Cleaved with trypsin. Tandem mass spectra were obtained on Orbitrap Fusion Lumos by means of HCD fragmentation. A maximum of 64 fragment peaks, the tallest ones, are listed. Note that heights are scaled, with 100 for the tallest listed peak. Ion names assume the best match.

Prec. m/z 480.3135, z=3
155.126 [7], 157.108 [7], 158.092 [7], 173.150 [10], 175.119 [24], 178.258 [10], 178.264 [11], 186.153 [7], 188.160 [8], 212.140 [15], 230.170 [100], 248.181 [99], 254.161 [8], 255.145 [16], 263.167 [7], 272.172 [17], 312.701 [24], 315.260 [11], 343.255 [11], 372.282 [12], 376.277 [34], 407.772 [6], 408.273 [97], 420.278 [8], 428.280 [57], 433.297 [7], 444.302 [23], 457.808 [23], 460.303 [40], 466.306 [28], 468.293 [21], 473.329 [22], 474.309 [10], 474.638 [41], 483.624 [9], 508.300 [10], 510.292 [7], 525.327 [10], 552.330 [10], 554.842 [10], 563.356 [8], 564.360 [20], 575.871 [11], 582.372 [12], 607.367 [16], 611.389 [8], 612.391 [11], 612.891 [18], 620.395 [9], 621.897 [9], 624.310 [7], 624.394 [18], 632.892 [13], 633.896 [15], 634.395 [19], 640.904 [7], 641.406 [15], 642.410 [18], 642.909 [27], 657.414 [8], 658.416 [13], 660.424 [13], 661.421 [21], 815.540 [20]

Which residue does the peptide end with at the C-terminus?
R, arginine.

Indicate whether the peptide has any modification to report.
Yes (a TMT 6/10/11-plex tag on the N-terminus and a TMT 6/10/11-plex tag on K2).

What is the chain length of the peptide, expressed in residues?
Number of residues: 8.

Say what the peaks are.
| m/z | ion |
|---|---|
| 175.119 | y1 |
| 272.172 | y2 |
| 525.327 | y4 |
| 263.167 | y4^2 |
| 624.394 | y5 |
| 312.701 | y5^2 |
| 343.255 | b1 |
| 815.540 | b3 |
| 408.273 | b3^2 |
| 457.808 | b4^2 |
| 157.108 | y1-H2O |
| 158.092 | y1-NH3 |
| 254.161 | y2-H2O |
| 255.145 | y2-NH3 |
| 508.300 | y4-NH3 |
| 607.367 | y5-NH3 |
| 575.871 | b6-NH3^2 |
| 315.260 | a1 |
| 474.309 | precursor-H2O^3 |
| 474.638 | precursor-NH3^3 |
| 230.170 | tag ion |

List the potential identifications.
(+229.16)-IK(+229.16)DVPRPR (prob. 0.99)

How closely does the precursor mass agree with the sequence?
The calculated m/z comes out at 480.3135, for an error of +0.1 ppm.

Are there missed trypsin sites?
No cut occurred after K2, so the count is 1.

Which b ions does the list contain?
b1, b3 and b4.

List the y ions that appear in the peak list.
y1, y2, y4 and y5.